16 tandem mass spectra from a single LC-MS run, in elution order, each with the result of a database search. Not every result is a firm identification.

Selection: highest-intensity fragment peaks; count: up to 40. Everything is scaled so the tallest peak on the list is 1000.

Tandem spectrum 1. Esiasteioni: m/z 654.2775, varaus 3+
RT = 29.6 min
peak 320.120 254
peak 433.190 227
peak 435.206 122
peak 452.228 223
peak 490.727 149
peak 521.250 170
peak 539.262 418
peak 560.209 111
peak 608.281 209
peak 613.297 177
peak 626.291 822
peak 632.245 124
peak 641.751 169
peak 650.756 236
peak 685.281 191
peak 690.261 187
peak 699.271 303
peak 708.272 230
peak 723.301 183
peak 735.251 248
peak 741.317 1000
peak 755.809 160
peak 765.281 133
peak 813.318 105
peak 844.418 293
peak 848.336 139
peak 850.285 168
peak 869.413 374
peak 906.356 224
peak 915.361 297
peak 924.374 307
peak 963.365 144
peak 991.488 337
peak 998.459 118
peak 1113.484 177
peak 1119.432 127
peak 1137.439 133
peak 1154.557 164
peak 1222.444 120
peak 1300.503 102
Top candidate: IGFDLDYDEKDSSYNR + an aluminium ion in place of three protons (+23.958 Da) (site open)
Match confidence: high, 90%
Interpreted peaks: y3 at 452.228, y4 at 539.262, y5 at 626.291, y6 at 741.317, y7 at 869.413, y7^2+ at 435.206, y8 at 998.459, y9 at 1137.439, y10 at 1300.503, y10^2+ at 650.756, y11^2+ at 708.272, y15^2+ at 924.374, b8 at 963.365, y4-18 at 521.250, y5-18 at 608.281, y6-18 at 723.301, y8-18^2+ at 490.727, y9-18 at 1119.432, y9-18^2+ at 560.209, y10-18^2+ at 641.751, y11-18^2+ at 699.271, y12-18^2+ at 755.809, y13-18^2+ at 813.318, y15-18^2+ at 915.361

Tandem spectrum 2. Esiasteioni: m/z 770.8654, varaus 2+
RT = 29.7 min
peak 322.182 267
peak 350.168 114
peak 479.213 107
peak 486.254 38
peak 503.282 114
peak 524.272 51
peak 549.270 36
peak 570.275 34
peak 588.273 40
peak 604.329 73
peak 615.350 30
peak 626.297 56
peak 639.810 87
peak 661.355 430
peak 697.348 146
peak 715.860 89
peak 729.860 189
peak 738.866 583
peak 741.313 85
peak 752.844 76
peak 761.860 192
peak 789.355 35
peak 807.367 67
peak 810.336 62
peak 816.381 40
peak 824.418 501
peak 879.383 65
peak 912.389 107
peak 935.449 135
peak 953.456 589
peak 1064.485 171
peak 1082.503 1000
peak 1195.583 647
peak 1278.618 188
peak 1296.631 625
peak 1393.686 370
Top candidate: M(+15.99)PTLEEYGTNLT(+27.99)K
Match confidence: high, 85%
PTMs: oxidation on M1 and formylation on T12
Formula: C66H105N15O25S
Error: +2.3 ppm
Bonds covered: 9 of 12
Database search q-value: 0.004
Interpreted peaks: y4 at 503.282, y5 at 604.329, y6 at 661.355, y7 at 824.418, y8 at 953.456, y9 at 1082.503, y10 at 1195.583, y11 at 1296.631, y12 at 1393.686, y12^2+ at 697.348, b5 at 588.273, y4-17 at 486.254, y8-18 at 935.449, y9-18 at 1064.485, y11-18 at 1278.618, y11-18^2+ at 639.810, b5-64 at 524.272, b7-64 at 816.381, precursor-64^2+ at 738.866, precursor-18^2+ at 761.860, int(PTLEE) at 570.275

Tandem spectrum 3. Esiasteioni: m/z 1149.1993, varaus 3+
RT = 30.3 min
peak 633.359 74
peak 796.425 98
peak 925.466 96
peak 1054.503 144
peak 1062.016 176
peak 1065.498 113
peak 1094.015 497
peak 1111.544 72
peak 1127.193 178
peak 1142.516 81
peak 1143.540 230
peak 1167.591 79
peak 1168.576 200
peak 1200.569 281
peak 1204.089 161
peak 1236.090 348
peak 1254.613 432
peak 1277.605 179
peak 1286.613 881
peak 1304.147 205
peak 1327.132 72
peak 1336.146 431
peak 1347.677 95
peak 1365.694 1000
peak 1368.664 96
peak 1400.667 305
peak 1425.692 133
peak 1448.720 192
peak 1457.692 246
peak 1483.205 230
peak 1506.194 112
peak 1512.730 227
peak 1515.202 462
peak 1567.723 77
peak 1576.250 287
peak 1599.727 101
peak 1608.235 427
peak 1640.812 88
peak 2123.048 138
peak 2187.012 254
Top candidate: MVGEN(+0.98)NEVTANVGGGSSSNKM(+15.99)PTLEEYGTNLTK
Match confidence: high, 90%
Runners-up: MVGENN(+0.98)EVTANVGGGSSSNKM(+15.99)PTLEEYGTNLTK - very low, 10%
PTMs: deamidation on N5 and oxidation on M21
Formula: C141H229N39O57S2
Error: +2.9 ppm
Bonds covered: 20 of 32
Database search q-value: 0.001
Species: Arabidopsis thaliana
Interpreted peaks, taking the likeliest candidate: y6 at 633.359, y7 at 796.425, y8 at 925.466, y9 at 1054.503, y10 at 1167.591, y12 at 1365.694, y13 at 1512.730, y14 at 1640.812, y20^2+ at 1065.498, y21 at 2187.012, y21^2+ at 1094.015, y22^2+ at 1143.540, y23^2+ at 1200.569, y24^2+ at 1236.090, y25^2+ at 1286.613, y26^2+ at 1336.146, y27^2+ at 1400.667, y28^2+ at 1457.692, y29^2+ at 1515.202, y31^2+ at 1608.235, b31^2+ at 1599.727, y12-18 at 1347.677, y13-64 at 1448.720, y21-64^2+ at 1062.016, y22-64^2+ at 1111.544, y23-64^2+ at 1168.576, y24-64^2+ at 1204.089, y25-64^2+ at 1254.613, y25-18^2+ at 1277.605, y26-64^2+ at 1304.147, y26-18^2+ at 1327.132, y27-64^2+ at 1368.664, y28-64^2+ at 1425.692, y29-64^2+ at 1483.205, y29-18^2+ at 1506.194

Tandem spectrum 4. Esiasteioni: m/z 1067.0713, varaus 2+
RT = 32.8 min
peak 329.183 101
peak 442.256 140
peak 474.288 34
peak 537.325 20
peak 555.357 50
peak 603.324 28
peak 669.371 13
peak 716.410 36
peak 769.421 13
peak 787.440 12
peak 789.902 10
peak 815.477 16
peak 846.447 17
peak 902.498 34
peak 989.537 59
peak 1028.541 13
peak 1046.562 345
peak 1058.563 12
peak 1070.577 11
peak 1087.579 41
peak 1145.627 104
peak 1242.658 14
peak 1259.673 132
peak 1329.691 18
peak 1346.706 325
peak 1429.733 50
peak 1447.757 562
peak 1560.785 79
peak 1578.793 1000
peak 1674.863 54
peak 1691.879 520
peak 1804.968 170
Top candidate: NTLLIMTSNVGSSVIEK(+57.02)GGR
Match confidence: moderate, 65%
Runners-up: NTLLIMTSNVGSSVIE(+57.02)KGGR - very low, 5%
Interpreted peaks, taking the likeliest candidate: y5 at 603.324, y6 at 716.410, y7 at 815.477, y8 at 902.498, y9 at 989.537, y10 at 1046.562, y11 at 1145.627, y12 at 1259.673, y13 at 1346.706, y14 at 1447.757, y15 at 1578.793, y15^2+ at 789.902, y16 at 1691.879, y16^2+ at 846.447, y17 at 1804.968, b3 at 329.183, b5 at 555.357, b7 at 787.440, b10 at 1087.579, y10-18 at 1028.541, y12-17 at 1242.658, y13-17 at 1329.691, y14-18 at 1429.733, y15-18 at 1560.785, y16-17 at 1674.863, b6-17 at 669.371, b7-18 at 769.421, precursor-17^2+ at 1058.563

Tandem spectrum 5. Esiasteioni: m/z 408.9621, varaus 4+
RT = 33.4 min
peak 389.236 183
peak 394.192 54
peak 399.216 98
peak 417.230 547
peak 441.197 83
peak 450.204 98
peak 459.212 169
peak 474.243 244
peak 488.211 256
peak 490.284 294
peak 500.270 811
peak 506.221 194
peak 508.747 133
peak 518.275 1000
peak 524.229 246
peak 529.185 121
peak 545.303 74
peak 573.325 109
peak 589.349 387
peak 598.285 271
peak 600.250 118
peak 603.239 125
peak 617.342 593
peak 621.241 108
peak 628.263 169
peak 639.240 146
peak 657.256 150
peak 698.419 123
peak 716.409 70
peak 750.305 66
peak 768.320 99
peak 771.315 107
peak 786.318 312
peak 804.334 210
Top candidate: RPYTVVLFDEIEK plus an aluminium ion in place of three protons (+23.958 Da), site not determined
Match confidence: high, 90%
Species: Arabidopsis thaliana
Interpreted peaks: y3 at 389.236, y5 at 657.256, y6 at 804.334, y7^2+ at 459.212, y8^2+ at 508.747, b3 at 417.230, b4 at 518.275, b5 at 617.342, b6 at 716.409, y6-18 at 786.318, y7-18^2+ at 450.204, b3-18 at 399.216, b4-18 at 500.270, a5 at 589.349, int(LFD(+23.96)E) at 529.185

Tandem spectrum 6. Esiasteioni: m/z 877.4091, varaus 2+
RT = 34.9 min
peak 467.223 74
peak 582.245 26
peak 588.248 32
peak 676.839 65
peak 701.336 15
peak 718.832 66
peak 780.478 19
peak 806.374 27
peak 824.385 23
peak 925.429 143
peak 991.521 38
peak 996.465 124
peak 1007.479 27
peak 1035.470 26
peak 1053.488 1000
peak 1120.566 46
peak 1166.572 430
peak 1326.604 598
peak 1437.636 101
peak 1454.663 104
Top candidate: GELQC(+57.02)IGATT(+27.99)LDEYR
Match confidence: low, 45%
Runners-up: GELQC(+57.02)IGATT(+27.99)IDEYR - low, 45%
Interpreted peaks, taking the likeliest candidate: y3 at 467.223, y6 at 824.385, y7 at 925.429, y8 at 996.465, y9 at 1053.488, y10 at 1166.572, y11 at 1326.604, y12 at 1454.663, b5 at 588.248, b6 at 701.336, y6-18 at 806.374, y9-18 at 1035.470, y12-17 at 1437.636, y12-18^2+ at 718.832

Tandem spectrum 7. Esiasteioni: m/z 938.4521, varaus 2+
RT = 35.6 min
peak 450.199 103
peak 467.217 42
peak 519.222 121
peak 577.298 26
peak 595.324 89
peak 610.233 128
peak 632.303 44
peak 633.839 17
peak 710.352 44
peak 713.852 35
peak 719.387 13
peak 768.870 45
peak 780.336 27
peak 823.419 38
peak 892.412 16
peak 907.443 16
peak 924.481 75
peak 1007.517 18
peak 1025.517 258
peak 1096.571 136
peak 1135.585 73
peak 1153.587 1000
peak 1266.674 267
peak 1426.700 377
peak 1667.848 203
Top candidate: GELQC(+57.02)IGATTLDEYRK plus a sodium ion in place of a proton (+21.982 Da), site not determined
Match confidence: low, 45%
Runners-up: GELQC(+57.02)IGATTIDEYRK, carrying a sodium ion in place of a proton (+21.982 Da) at an undetermined site - low, 45%
Interpreted peaks, taking the likeliest candidate: y4 at 595.324, y5 at 710.352, y6 at 823.419, y7 at 924.481, y8 at 1025.517, y9 at 1096.571, y10 at 1153.587, y10^2+ at 577.298, y11 at 1266.674, y11^2+ at 633.839, y12 at 1426.700, y12^2+ at 713.852, y14 at 1667.848, b4 at 450.199, b5 at 610.233, b7 at 780.336, y7-17 at 907.443, y8-18 at 1007.517, y10-18 at 1135.585, y13-18^2+ at 768.870

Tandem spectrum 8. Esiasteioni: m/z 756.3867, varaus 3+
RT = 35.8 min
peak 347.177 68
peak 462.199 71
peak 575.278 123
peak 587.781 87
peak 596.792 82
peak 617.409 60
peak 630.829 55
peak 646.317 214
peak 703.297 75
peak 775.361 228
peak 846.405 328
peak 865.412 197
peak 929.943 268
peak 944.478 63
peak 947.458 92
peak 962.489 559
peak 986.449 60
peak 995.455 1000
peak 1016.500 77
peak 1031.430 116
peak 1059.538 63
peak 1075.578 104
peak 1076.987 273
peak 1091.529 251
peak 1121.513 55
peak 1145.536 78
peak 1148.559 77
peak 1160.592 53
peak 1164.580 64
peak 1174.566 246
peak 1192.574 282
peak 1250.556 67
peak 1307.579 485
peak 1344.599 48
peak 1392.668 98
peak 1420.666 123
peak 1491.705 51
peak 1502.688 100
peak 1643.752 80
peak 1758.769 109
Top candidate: no peptide assigned

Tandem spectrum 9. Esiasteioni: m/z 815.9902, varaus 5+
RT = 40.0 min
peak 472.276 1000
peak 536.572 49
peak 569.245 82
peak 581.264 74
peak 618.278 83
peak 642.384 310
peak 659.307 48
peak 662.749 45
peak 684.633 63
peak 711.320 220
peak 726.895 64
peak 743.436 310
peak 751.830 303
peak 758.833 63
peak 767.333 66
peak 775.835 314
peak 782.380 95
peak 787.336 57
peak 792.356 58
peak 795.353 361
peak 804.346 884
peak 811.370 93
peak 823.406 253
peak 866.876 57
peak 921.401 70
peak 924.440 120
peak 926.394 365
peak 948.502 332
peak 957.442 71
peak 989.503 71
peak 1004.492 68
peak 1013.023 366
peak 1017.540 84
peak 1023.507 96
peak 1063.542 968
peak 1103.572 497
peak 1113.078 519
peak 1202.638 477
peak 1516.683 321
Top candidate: unidentified

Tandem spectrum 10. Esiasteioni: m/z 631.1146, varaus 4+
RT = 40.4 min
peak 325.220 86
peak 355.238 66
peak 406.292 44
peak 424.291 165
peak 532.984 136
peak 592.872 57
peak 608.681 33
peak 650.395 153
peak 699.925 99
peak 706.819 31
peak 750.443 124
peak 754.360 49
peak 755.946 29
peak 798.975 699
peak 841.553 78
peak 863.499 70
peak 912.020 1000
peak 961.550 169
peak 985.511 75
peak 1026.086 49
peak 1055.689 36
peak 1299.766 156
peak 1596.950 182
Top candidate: FQPVKVPEPTVDETIQILK(+14.02)GLR
Match confidence: very low, 25%
Interpreted peaks: y7 at 841.553, y9 at 1055.689, y10^2+ at 592.872, y11 at 1299.766, y11^2+ at 650.395, y12^2+ at 699.925, y13^2+ at 750.443, y14 at 1596.950, y14^2+ at 798.975, y14^3+ at 532.984, y15^2+ at 863.499, y16^2+ at 912.020, y17^2+ at 961.550, int(IQI) at 355.238, int(PVKV) at 424.291

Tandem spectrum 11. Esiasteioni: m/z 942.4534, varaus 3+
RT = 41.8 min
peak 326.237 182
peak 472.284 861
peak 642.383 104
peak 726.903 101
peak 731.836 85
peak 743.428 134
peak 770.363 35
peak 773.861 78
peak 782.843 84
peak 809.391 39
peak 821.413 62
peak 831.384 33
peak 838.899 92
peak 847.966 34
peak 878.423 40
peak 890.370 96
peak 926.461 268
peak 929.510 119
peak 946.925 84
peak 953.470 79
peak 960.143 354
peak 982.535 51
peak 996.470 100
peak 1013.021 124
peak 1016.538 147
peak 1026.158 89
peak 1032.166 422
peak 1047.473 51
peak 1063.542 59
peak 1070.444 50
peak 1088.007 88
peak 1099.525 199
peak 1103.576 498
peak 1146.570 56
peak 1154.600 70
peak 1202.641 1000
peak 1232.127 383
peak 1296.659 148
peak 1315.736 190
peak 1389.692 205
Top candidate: GEEGPMVTESDIQHIVSSWTGIPVEK
Match confidence: high, 90%
PTMs: none
Formula: C123H193N31O43S
Error: -7.3 ppm
Bonds covered: 10 of 25
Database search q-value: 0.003
Species: Arabidopsis thaliana
Interpreted peaks: y6 at 642.383, y7 at 743.428, y8 at 929.510, y9 at 1016.538, y10 at 1103.576, y11 at 1202.641, y12 at 1315.736, y13^2+ at 726.903, y18^2+ at 1013.021, y19^2+ at 1063.542

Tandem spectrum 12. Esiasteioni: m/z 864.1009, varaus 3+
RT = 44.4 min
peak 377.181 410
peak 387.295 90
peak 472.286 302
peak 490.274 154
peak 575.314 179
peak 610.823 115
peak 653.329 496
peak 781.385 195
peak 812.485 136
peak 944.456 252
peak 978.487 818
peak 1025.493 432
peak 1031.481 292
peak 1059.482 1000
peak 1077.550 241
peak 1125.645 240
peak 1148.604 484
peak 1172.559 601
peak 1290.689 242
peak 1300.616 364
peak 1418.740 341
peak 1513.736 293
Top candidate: LRYTDESLVAAAQLS(+27.99)YQYISDR
Match confidence: low, 40%
Interpreted peaks: y3 at 377.181, y4 at 490.274, y5 at 653.329, y6 at 781.385, y7 at 944.456, y8 at 1059.482, y9 at 1172.559, y10 at 1300.616, y13 at 1513.736, b8 at 978.487, b9 at 1077.550, b10 at 1148.604, b12 at 1290.689, b13 at 1418.740

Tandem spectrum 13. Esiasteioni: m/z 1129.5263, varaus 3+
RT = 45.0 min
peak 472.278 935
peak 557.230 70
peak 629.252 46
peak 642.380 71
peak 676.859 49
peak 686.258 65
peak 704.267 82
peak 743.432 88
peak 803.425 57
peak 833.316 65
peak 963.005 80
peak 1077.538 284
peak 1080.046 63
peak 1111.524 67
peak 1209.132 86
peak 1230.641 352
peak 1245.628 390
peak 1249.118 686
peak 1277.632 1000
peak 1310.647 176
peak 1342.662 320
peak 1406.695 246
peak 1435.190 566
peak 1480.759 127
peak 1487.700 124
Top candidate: AESETGEEGPM(+15.99)VTESDIQHIVS(+27.99)SWTGIPVEK
Match confidence: very low, 20%
Runners-up: AESETGEEGPM(+15.99)VTESDIQHIVSS(+27.99)WTGIPVEK - very low, 20%
Interpreted peaks, taking the likeliest candidate: y4 at 472.278, y6 at 642.380, y7 at 743.432, y11 at 1230.641, y19^2+ at 1077.538, y22^2+ at 1249.118, y23^2+ at 1277.632, y26^2+ at 1435.190, b7 at 704.267, b8 at 833.316, y23-64^2+ at 1245.628, b6-18 at 557.230, b7-18 at 686.258

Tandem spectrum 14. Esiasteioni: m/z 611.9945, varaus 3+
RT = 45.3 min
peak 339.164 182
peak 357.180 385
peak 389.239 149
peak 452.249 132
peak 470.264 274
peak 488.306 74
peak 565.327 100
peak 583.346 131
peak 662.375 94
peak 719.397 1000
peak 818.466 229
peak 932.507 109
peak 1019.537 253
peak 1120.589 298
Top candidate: (+27.99)-NTLLIMTSNVGSSVIEK
Match confidence: moderate, 80%
Runners-up: NT(+27.99)LLIMTSNVGSSVIEK - very low, 5%
Interpreted peaks, taking the likeliest candidate: y3 at 389.239, y4 at 488.306, y6 at 662.375, y7 at 719.397, y8 at 818.466, y9 at 932.507, y10 at 1019.537, y11 at 1120.589, b3 at 357.180, b4 at 470.264, b5 at 583.346, b3-18 at 339.164, b4-18 at 452.249, b5-18 at 565.327

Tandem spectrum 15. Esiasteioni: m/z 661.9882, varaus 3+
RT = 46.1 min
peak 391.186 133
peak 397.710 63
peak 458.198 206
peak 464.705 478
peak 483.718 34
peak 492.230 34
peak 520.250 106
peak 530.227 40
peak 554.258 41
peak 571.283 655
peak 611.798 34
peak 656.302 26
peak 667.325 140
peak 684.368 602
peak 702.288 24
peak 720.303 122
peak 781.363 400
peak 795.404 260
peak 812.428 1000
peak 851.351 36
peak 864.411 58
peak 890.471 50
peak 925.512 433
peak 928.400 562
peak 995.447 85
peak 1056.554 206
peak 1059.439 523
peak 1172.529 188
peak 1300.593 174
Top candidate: AHPDVFNM(+15.99)MLQILED(-18.01)GR
Match confidence: low, 55%
Runners-up: AHPDVFNM(+15.99)MLQILE(-18.01)DGR - very low, 30%
Interpreted peaks, taking the likeliest candidate: y4 at 458.198, y5 at 571.283, y6 at 684.368, y7 at 812.428, y8 at 925.512, y9 at 1056.554, b5 at 520.250, b6 at 667.325, b7 at 781.363, b7^2+ at 391.186, b8 at 928.400, b8^2+ at 464.705, b9 at 1059.439, b9^2+ at 530.227, b10 at 1172.529, b11 at 1300.593, y5-17 at 554.258, y7-17 at 795.404, y7-18^2+ at 397.710, b9-64 at 995.447, precursor-17^3+ at 656.302, int(PDVFNM(+15.99)) at 720.303

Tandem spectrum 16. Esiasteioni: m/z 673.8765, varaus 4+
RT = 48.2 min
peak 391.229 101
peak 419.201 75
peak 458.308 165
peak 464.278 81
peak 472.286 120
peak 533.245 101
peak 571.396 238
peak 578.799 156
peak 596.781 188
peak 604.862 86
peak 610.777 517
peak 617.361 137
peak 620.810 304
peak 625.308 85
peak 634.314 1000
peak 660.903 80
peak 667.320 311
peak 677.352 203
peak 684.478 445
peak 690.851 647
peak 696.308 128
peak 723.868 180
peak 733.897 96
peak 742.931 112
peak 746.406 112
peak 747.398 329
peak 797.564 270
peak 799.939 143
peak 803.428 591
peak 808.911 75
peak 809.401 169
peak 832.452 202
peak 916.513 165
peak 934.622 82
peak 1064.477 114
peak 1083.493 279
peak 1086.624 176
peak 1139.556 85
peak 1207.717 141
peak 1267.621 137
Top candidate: RLGHNFVGT(+27.99)EQILLGLIGEGTGIAAK
Match confidence: very low, 25%
Interpreted peaks: y7 at 617.361, y8 at 746.406, y9 at 803.428, y10 at 916.513, y12 at 1086.624, b4 at 464.278, b10 at 1139.556, b11 at 1267.621, b11^2+ at 634.314, b12^2+ at 690.851, b13^2+ at 747.398, b15^2+ at 832.452, b11-18^2+ at 625.308

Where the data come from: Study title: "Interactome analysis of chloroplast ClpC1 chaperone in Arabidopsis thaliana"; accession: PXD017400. Derived from Arabidopsis thaliana. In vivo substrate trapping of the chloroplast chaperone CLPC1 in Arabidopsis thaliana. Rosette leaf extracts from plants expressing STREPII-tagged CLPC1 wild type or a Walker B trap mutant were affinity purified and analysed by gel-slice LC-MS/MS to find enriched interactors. Sample conditions: material: rosette leaf, StrepTactin affinity eluate. The peptides come from proteins digested with trypsin. These spectra were measured on Q Exactive.